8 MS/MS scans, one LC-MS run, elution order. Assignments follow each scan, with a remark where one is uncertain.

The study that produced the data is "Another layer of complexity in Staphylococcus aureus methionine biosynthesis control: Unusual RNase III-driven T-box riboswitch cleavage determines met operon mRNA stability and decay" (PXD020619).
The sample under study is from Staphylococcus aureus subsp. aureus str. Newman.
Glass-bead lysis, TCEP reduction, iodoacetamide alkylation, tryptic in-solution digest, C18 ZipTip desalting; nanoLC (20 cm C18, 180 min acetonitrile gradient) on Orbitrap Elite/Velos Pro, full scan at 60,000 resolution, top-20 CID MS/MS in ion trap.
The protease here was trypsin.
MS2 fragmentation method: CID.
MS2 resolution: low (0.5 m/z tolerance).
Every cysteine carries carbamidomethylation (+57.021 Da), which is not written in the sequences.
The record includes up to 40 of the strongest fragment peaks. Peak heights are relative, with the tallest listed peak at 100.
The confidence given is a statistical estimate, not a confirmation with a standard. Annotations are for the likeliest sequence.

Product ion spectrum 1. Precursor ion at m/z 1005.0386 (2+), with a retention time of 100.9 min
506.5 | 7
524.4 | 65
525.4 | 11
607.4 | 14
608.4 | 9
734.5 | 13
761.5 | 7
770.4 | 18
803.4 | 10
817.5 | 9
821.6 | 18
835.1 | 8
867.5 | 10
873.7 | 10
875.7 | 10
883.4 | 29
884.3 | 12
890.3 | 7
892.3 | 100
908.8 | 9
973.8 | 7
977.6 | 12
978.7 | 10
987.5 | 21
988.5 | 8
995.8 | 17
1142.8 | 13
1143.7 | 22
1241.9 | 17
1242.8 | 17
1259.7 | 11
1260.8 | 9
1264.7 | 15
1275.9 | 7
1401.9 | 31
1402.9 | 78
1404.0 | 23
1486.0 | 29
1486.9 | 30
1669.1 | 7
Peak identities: nothing assigned
Best hit: unknown

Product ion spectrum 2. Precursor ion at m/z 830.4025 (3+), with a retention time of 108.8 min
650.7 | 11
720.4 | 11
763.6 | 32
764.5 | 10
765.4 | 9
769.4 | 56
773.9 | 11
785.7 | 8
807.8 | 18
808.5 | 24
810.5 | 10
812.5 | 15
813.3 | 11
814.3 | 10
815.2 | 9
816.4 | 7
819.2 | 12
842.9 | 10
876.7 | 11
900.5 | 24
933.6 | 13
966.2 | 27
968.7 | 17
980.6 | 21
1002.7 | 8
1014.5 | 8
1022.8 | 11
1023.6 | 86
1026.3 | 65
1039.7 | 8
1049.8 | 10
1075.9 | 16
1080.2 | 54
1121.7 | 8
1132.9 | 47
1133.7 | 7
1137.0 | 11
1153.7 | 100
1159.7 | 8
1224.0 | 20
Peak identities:
y8	980.6
y14^2+	807.8
y15^2+ +H	876.7
y17^2+ +AI	968.7
y18^2+ +D	1026.3
y19^2+ +V	1075.9
y20^2+ +N	1132.9
b7-H2O	720.4
Best hit: (+26)-QANVDAIHPGYGFLSENEQFAR
Posterior probability: 40%
Lower-ranked matches: n/a

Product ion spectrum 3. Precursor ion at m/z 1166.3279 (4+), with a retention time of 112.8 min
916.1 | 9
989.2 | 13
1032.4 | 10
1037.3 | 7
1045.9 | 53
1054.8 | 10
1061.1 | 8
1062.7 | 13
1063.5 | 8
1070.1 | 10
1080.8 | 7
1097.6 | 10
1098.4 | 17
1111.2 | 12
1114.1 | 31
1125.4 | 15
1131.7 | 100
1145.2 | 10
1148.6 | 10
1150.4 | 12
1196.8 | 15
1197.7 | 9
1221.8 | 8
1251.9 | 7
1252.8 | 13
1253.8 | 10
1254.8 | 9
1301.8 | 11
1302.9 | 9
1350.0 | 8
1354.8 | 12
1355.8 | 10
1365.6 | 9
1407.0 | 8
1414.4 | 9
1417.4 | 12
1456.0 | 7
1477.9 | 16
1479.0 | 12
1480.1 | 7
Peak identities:
y10	1196.8
y12 +TG	1354.8
y13 +T	1456.0
y19^2+	1080.8
y22^2+ +PAN	1221.8
b12	1477.9
b15^2+ +PQQ	916.1
b18^2+ +FEN	1111.2
b23^2+	1365.6
b35^3+	1350.0
y18^2+ or b26^3+	1032.4
y10 M+1	1197.7
y12 M+1	1355.8
b12 M+1	1479.0
Best hit: AK(+8)ELK(+8)EEHGYFEPQQFENPANPEVHELTTGPELLQQFEGK(+8)
Posterior probability: 90%
Lower-ranked matches: n/a
Error: +1.0 ppm | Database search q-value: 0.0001 | Residues whose order the peaks leave open: A1-E12, P13-Q15, F16-N18, P19-N21, P22-E23, V24-L27, T29-G30, P31-Q35, Q36-K40

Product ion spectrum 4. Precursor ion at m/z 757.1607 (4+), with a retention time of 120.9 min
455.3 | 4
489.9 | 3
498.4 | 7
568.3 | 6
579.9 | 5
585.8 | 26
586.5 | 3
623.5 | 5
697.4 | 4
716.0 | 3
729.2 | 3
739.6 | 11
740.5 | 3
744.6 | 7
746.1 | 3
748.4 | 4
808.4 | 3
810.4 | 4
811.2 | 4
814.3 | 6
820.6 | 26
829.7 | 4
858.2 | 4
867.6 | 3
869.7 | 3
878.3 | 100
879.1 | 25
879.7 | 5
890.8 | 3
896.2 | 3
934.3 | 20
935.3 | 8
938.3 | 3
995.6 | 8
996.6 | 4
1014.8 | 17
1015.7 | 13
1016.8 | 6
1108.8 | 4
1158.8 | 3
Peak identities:
y12^2+	716.0
y13^2+ +G	744.6
y15^2+ +GI	829.7
y16^2+ +P	878.3
y16^3+	585.8
y20^2+	1108.8
y20^3+	739.6
b4	455.3
b5 +I	568.3
b6 +E	697.4
b9 +INA	995.6
y15-H2O^2+ or y22^3+	820.6
b9 M+1	996.6
Best hit: (+26)-LSNNIEINAYIPGIGHNLQEHSVVLVR
Posterior probability: 85%
Lower-ranked matches: n/a
Error: -0.3 ppm | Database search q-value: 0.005 | Residues whose order the peaks leave open: L1-N4, N8-A9, Y10-I11, G13-I14, H16-R27

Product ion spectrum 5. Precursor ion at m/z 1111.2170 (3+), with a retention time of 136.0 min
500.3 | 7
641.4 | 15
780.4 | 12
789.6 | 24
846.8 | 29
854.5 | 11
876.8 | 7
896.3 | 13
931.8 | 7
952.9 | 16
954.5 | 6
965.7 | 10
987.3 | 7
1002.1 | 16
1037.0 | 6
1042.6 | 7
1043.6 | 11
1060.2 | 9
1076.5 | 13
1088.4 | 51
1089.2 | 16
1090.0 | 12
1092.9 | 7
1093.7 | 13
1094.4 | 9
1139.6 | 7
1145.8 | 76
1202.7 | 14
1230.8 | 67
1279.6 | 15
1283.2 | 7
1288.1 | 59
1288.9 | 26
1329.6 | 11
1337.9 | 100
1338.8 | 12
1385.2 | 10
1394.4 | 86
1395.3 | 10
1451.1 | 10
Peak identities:
y6	780.4
y13^2+	789.6
y14^2+ +N	846.8
y15^2+ +V	896.3
y16^2+ +I	952.9
y17^2+ +V	1002.1
y19^2+ +GD	1088.4
y20^2+ +N(deam)	1145.8
y22^2+ +GL	1230.8
y23^2+ +D	1288.1
y24^2+ +V	1337.9
y25^2+ +I	1394.4
y26^2+ +I	1451.1
b10	1042.6
b13 +N(deam)GD	1329.6
b6-NH3	641.4
b8-H2O	854.5
b11-H2O	1139.6
Best hit: QGDMIIVDGLN(deam)GDVIVNPTEDELIAYQDKR
Posterior probability: 55%
Lower-ranked matches: QGDMIIVDGLNGDVIVN(deam)PTEDELIAYQDKR, 35%
The peaks do not settle the modification site.

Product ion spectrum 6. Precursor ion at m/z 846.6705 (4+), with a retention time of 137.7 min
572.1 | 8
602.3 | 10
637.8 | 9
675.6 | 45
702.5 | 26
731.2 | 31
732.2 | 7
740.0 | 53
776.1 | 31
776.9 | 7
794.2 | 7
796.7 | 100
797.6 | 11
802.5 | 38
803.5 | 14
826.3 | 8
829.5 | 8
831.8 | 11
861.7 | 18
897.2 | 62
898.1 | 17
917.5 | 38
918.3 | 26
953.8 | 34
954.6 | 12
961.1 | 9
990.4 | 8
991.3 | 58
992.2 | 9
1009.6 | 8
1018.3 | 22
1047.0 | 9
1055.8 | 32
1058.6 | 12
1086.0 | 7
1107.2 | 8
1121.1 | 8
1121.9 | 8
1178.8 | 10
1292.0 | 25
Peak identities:
y11^2+	675.6
y12^2+ +E	740.0
y13^2+ +I	796.7
y15^2+ +EL	917.5
y17^2+ +EF	1055.8
y18^2+ +M	1121.1
y19^2+ +D	1178.8
y20^3+ +E	829.5
y21^2+ +P	1292.0
y21^3+	861.7
b8	802.5
b11^2+ +PED	572.1
b12^2+ +M	637.8
b13^2+ +E	702.5
b14^2+ +F	776.1
b16^2+ +EL	897.2
b17^2+ +I	953.8
b18^2+ +E	1018.3
y16^2+ or b26^3+	991.3
b8 M+1	803.5
Best hit: SHHNVGGLPEDMEFELIEPINTLFK(+8)DEVR(+10)
Posterior probability: 90%
Lower-ranked matches: n/a
Error: -2.8 ppm | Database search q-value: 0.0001 | Residues whose order the peaks leave open: S1-L8, E15-L16, P19-R29

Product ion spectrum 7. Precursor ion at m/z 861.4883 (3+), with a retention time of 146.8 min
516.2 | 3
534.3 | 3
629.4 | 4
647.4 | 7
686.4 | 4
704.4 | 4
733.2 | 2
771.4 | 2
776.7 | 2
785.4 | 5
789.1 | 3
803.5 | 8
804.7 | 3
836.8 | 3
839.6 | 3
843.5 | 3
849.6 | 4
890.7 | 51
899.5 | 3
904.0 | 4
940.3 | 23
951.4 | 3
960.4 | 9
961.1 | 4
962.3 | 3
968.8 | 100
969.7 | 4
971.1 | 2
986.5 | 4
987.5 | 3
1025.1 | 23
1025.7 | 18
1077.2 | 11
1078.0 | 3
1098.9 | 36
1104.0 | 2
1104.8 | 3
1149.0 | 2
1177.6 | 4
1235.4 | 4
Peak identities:
y17^2+	940.3
y18^2+ +G	968.8
y19^2+ +L	1025.1
y20^2+ +F	1098.9
b5	534.3
b6 +L	647.4
b7 +G	704.4
y18-NH3^2+	960.4
b7-H2O	686.4
b8-H2O	785.4
b8 or y7	803.5
y16^2+ or b17^2+	890.7
Best hit: SADIFLGVPFNIASYALLTHLIAK(+8)
Posterior probability: 90%
Lower-ranked matches: n/a
Error: +1.2 ppm | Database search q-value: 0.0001 | Residues whose order the peaks leave open: S1-I4, V8-K24

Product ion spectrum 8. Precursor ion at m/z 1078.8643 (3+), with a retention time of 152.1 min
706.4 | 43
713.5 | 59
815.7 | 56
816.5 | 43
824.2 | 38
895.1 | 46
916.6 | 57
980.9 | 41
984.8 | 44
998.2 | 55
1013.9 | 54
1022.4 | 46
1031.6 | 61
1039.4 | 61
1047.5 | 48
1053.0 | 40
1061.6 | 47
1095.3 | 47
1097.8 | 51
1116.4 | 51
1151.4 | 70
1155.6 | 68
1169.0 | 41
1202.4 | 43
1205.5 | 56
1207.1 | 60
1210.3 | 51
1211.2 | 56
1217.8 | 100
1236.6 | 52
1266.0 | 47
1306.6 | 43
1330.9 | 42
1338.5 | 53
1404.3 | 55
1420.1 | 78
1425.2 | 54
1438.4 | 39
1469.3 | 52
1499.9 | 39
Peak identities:
y7	713.5
y27^2+	1404.3
b18^2+	984.8
b22^2+	1155.6
b23^2+ +V	1205.5
Best hit: NVDVDAYEVGQEVSVDTFVAGDVIDVTGVSK(+8)
Posterior probability: 60%
Lower-ranked matches: n/a